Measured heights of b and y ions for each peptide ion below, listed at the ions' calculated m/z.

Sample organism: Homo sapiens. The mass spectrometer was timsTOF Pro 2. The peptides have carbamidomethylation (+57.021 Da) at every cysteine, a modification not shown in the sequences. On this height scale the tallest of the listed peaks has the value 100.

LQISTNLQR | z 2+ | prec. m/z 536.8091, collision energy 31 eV
	m_z=242.150 rel=30.8 id=b2
	m_z=303.178 rel=29.9 id=y2
	m_z=355.234 rel=5.0 id=b3
	m_z=416.262 rel=27.1 id=y3
	m_z=530.305 rel=20.4 id=y4
	m_z=631.352 rel=10.4 id=y5
	m_z=718.384 rel=100.0 id=y6
	m_z=831.468 rel=75.6 id=y7
	m_z=959.527 rel=11.3 id=y8

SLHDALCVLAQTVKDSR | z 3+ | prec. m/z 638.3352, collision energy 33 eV
	m_z=262.151 rel=72.4 id=y2
	m_z=338.182 rel=53.2 id=b3
	m_z=377.178 rel=33.0 id=y3
	m_z=452.746 rel=30.9 id=y8^2
	m_z=453.209 rel=50.0 id=b4
	m_z=505.273 rel=25.5 id=y4
	m_z=509.288 rel=55.3 id=y9^2
	m_z=524.246 rel=33.0 id=b5
	m_z=558.822 rel=63.8 id=y10^2
	m_z=604.341 rel=33.0 id=y5
	m_z=637.330 rel=59.6 id=b6
	m_z=695.380 rel=28.7 id=y12^2
	m_z=705.389 rel=54.2 id=y6
	m_z=788.412 rel=33.0 id=y14^2
	m_z=797.361 rel=61.7 id=b7
	m_z=826.427 rel=54.2 id=b15^2
	m_z=833.448 rel=100.0 id=y7
	m_z=856.941 rel=66.0 id=y15^2
	m_z=896.429 rel=11.7 id=b8
	m_z=904.485 rel=28.7 id=y8
	m_z=1017.569 rel=68.1 id=y9
	m_z=1080.551 rel=24.5 id=b10
	m_z=1116.637 rel=25.5 id=y10
	m_z=1276.668 rel=22.3 id=y11

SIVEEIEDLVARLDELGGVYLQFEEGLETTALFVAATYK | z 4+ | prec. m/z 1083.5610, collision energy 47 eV
	m_z=310.176 rel=68.2 id=y2
	m_z=411.224 rel=30.3 id=y3
	m_z=482.261 rel=74.2 id=y4
	m_z=553.298 rel=34.8 id=y5
	m_z=558.277 rel=19.7 id=b5
	m_z=652.366 rel=87.9 id=y6
	m_z=671.361 rel=37.9 id=b6
	m_z=677.864 rel=100.0 id=b12^2
	m_z=791.920 rel=15.1 id=b14^2
	m_z=799.435 rel=16.7 id=y7
	m_z=800.404 rel=16.7 id=b7
	m_z=856.441 rel=56.1 id=b15^2
	m_z=912.519 rel=78.8 id=y8
	m_z=915.431 rel=18.2 id=b8
	m_z=945.480 rel=40.9 id=y17^2
	m_z=970.005 rel=53.0 id=b18^2
	m_z=983.556 rel=71.2 id=y9
	m_z=1009.509 rel=72.7 id=y18^2
	m_z=1028.515 rel=51.5 id=b9
	m_z=1066.052 rel=65.1 id=y19^2
	m_z=1084.604 rel=30.3 id=y10
	m_z=1127.583 rel=18.2 id=b10
	m_z=1185.651 rel=66.7 id=y11
	m_z=1197.117 rel=16.7 id=y21^2
	m_z=1295.176 rel=33.3 id=b23^2
	m_z=1314.694 rel=15.1 id=y12
	m_z=1354.721 rel=31.8 id=b12
	m_z=1424.219 rel=15.1 id=b25^2
	m_z=1427.778 rel=19.7 id=y13
	m_z=1467.805 rel=57.6 id=b13
	m_z=1484.800 rel=71.2 id=y14

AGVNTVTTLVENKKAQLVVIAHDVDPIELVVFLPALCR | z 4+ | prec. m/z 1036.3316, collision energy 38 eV
	m_z=448.234 rel=42.3 id=y3
	m_z=594.352 rel=32.4 id=y10^2
	m_z=616.324 rel=100.0 id=y5
	m_z=729.408 rel=18.3 id=y6
	m_z=876.476 rel=16.2 id=y7
	m_z=975.544 rel=17.6 id=y8
	m_z=983.570 rel=28.2 id=b19^2
	m_z=1138.627 rel=38.7 id=y20^2
	m_z=1478.311 rel=26.0 id=b28^2
	m_z=1584.387 rel=28.9 id=b30^2

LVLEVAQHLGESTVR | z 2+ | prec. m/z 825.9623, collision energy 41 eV
	m_z=213.160 rel=32.7 id=b2
	m_z=326.244 rel=54.5 id=b3
	m_z=375.235 rel=15.5 id=y3
	m_z=455.286 rel=100.0 id=b4
	m_z=462.267 rel=20.9 id=y4
	m_z=554.355 rel=40.9 id=b5
	m_z=591.310 rel=25.9 id=y5
	m_z=625.392 rel=31.8 id=b6
	m_z=648.331 rel=97.7 id=y6
	m_z=753.451 rel=22.3 id=b7
	m_z=761.415 rel=50.4 id=y7
	m_z=890.509 rel=39.6 id=b8
	m_z=898.474 rel=55.5 id=y8
	m_z=1003.594 rel=28.6 id=b9
	m_z=1026.533 rel=55.9 id=y9
	m_z=1060.615 rel=20.5 id=b10
	m_z=1097.570 rel=85.9 id=y10
	m_z=1189.658 rel=18.2 id=b11
	m_z=1196.638 rel=35.0 id=y11
	m_z=1325.681 rel=23.6 id=y12
	m_z=1438.765 rel=11.4 id=y13
	m_z=1476.806 rel=10.9 id=b14

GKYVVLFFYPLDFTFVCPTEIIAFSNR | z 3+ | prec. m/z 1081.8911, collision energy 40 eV
	m_z=376.194 rel=83.3 id=y3
	m_z=448.255 rel=41.7 id=b4
	m_z=523.262 rel=78.3 id=y4
	m_z=574.309 rel=38.3 id=y10^2
	m_z=594.299 rel=21.7 id=y5
	m_z=654.324 rel=100.0 id=y11^2
	m_z=660.408 rel=78.3 id=b6
	m_z=820.468 rel=90.0 id=y7
	m_z=919.482 rel=36.7 id=b15^2
	m_z=949.510 rel=38.3 id=y8
	m_z=954.545 rel=46.7 id=b8
	m_z=1049.031 rel=86.7 id=b17^2
	m_z=1064.033 rel=40.0 id=y18^2
	m_z=1117.608 rel=35.0 id=b9
	m_z=1147.611 rel=55.0 id=y10
	m_z=1269.145 rel=53.3 id=b21^2
	m_z=1292.633 rel=63.3 id=y21^2
	m_z=1307.641 rel=73.3 id=y11
	m_z=1406.710 rel=16.7 id=y12
	m_z=1553.778 rel=78.3 id=y13

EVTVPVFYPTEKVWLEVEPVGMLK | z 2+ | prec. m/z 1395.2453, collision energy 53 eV
	m_z=391.237 rel=75.0 id=y3
	m_z=448.259 rel=83.3 id=y4
	m_z=644.380 rel=100.0 id=y6
	m_z=872.491 rel=27.8 id=y8
	m_z=1527.860 rel=30.6 id=y13

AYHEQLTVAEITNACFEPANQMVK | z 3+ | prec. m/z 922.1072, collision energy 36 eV
	m_z=377.222 rel=15.2 id=y3
	m_z=394.210 rel=31.7 id=y7^2
	m_z=471.738 rel=34.8 id=b8^2
	m_z=505.280 rel=21.3 id=y4
	m_z=507.256 rel=20.7 id=b9^2
	m_z=571.777 rel=100.0 id=b10^2
	m_z=612.281 rel=22.6 id=y10^2
	m_z=619.323 rel=33.5 id=y5
	m_z=628.320 rel=31.1 id=b11^2
	m_z=678.843 rel=20.1 id=b12^2
	m_z=690.360 rel=31.1 id=y6
	m_z=735.865 rel=18.3 id=b13^2
	m_z=742.352 rel=29.9 id=b6
	m_z=755.345 rel=32.3 id=y13^2
	m_z=771.383 rel=39.0 id=b14^2
	m_z=787.413 rel=48.8 id=y7
	m_z=843.400 rel=17.1 id=b7
	m_z=851.399 rel=20.7 id=b15^2
	m_z=916.456 rel=25.0 id=y8
	m_z=924.933 rel=7.9 id=b16^2
	m_z=942.468 rel=13.4 id=b8
	m_z=989.454 rel=14.0 id=b17^2
	m_z=1013.505 rel=26.2 id=b9
	m_z=1063.524 rel=43.9 id=y9
	m_z=1142.548 rel=34.8 id=b10
	m_z=1194.550 rel=39.6 id=b21^2
	m_z=1223.555 rel=28.7 id=y10
	m_z=1255.632 rel=21.3 id=b11
	m_z=1260.070 rel=29.3 id=b22^2
	m_z=1294.592 rel=15.9 id=y11
	m_z=1309.604 rel=12.8 id=b23^2
	m_z=1356.679 rel=17.1 id=b12
	m_z=1408.635 rel=13.4 id=y12
	m_z=1509.682 rel=13.4 id=y13
	m_z=1541.759 rel=15.2 id=b14

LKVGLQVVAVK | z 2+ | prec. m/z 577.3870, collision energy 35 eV
	m_z=242.186 rel=18.8 id=b2
	m_z=246.181 rel=34.8 id=y2
	m_z=317.218 rel=45.7 id=y3
	m_z=341.255 rel=100.0 id=b3
	m_z=398.276 rel=25.4 id=b4
	m_z=416.287 rel=47.8 id=y4
	m_z=511.360 rel=28.3 id=b5
	m_z=515.355 rel=44.9 id=y5
	m_z=639.419 rel=54.3 id=b6
	m_z=643.414 rel=52.9 id=y6
	m_z=738.487 rel=36.2 id=b7
	m_z=756.498 rel=17.4 id=y7
	m_z=813.519 rel=71.0 id=y8
	m_z=908.593 rel=8.0 id=b9
	m_z=912.588 rel=39.1 id=y9
	m_z=1007.661 rel=18.1 id=b10
	m_z=1040.683 rel=10.1 id=y10

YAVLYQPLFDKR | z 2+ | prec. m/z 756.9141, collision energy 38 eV
	m_z=235.108 rel=63.4 id=b2
	m_z=303.214 rel=74.6 id=y2
	m_z=334.176 rel=48.5 id=b3
	m_z=418.241 rel=33.6 id=y3
	m_z=447.260 rel=29.9 id=b4
	m_z=565.309 rel=9.0 id=y4
	m_z=610.324 rel=25.4 id=b5
	m_z=678.393 rel=7.5 id=y5
	m_z=738.382 rel=18.7 id=b6
	m_z=775.446 rel=100.0 id=y6
	m_z=903.505 rel=17.9 id=y7
	m_z=1066.568 rel=26.9 id=y8
	m_z=1179.652 rel=32.1 id=y9
	m_z=1278.720 rel=7.5 id=y10
	m_z=1349.758 rel=18.7 id=y11

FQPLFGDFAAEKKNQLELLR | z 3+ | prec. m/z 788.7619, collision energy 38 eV
	m_z=276.134 rel=38.8 id=b2
	m_z=507.309 rel=56.8 id=y8^2
	m_z=633.340 rel=14.4 id=b5
	m_z=837.962 rel=36.7 id=y14^2
	m_z=866.473 rel=40.3 id=y15^2
	m_z=940.007 rel=51.8 id=y16^2
	m_z=1013.610 rel=48.2 id=y8
	m_z=1045.076 rel=100.0 id=y18^2
	m_z=1141.705 rel=25.9 id=y9
	m_z=1341.785 rel=7.2 id=y11
	m_z=1412.822 rel=7.2 id=y12

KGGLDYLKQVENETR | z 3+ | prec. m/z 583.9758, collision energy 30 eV
	m_z=276.167 rel=93.9 id=y2
	m_z=356.229 rel=62.6 id=b4
	m_z=502.262 rel=22.2 id=y8^2
	m_z=519.252 rel=100.0 id=y4
	m_z=648.295 rel=10.1 id=y5
	m_z=747.363 rel=30.3 id=y6
	m_z=747.404 rel=24.2 id=b7
	m_z=811.413 rel=10.1 id=y14^2
	m_z=875.422 rel=60.6 id=y7